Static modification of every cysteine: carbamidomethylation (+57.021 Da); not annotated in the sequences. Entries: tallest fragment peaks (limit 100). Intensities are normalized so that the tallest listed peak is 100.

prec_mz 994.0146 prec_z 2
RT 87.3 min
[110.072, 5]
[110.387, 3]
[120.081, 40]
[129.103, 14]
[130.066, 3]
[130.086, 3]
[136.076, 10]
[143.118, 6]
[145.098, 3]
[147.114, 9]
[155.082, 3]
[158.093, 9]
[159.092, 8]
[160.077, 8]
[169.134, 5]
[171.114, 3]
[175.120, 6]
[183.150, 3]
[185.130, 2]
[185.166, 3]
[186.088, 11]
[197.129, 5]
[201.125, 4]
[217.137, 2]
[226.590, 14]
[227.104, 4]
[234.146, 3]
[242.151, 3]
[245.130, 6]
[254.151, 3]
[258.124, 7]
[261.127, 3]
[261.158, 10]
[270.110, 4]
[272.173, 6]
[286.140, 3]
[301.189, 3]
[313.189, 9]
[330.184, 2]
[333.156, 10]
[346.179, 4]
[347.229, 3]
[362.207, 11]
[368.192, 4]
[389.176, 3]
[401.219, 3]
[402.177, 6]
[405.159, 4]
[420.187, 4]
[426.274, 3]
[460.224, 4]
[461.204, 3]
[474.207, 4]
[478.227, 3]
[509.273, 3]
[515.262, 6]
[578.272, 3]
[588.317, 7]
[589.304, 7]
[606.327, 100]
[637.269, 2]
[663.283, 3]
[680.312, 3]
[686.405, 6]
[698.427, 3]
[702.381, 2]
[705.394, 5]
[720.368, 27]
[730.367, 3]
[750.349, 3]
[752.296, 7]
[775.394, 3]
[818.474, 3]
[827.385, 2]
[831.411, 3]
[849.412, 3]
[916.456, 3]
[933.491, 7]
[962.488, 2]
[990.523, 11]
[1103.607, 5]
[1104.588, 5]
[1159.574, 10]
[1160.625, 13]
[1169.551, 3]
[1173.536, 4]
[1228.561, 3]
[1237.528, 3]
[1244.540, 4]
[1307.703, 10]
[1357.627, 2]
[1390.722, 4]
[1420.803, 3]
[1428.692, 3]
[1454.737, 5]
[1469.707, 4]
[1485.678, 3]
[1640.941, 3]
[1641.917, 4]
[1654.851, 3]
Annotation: 606.33 y5, 120.08 F immonium, 129.10 y1-H2O, 1160.63 y11, 990.52 y9, 186.09 b2, 362.21 y3, 333.16 b3, 1307.70 y12, 261.16 y2, 158.09 a2, 147.11 y1, 588.32 y5-H2O, 933.49 y8, 589.30 y5-NH3, 402.18 b4-H2O, 245.13 internal-PF, 515.26 b5-H2O, 143.12 internal-GL-CO, 169.13 internal-VP-CO, 1103.61 y10, 1454.74 y13, 197.13 internal-VP, 705.39 y6, 201.13 internal-SL, 346.18 internal-PFT, 420.19 b4, 261.13 internal-LM[+15.9949], 818.47 y7, 171.11 internal-GL, 1654.85 y15, 130.09 y1-NH3, 286.14 internal-LGD, 509.27 y4, 663.28 b6-NH3, 775.39 y14-H2O 2+, 680.31 b6, 1169.55 b11, 827.39 b7
Match: NAFSLM[+15.9949]FGLGDLVPFTNK
Confidence in the match: very strong
Elemental formula: C92H139N21O26S; Calculated monoisotopic mass: 1985.9921 Da; Backbone bonds with an ion: 16 of 17; Measured neutral mass: 1986.015 Da

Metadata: The sample material stems from Arabidopsis thaliana. Sample conditions: strain: Col-0; genotype: wild type; treatment: 15N metabolic labelling. Proteins were proteolysed with trypsin. The measurements used Orbitrap Exploris 240 as the mass spectrometer and HCD for fragmentation.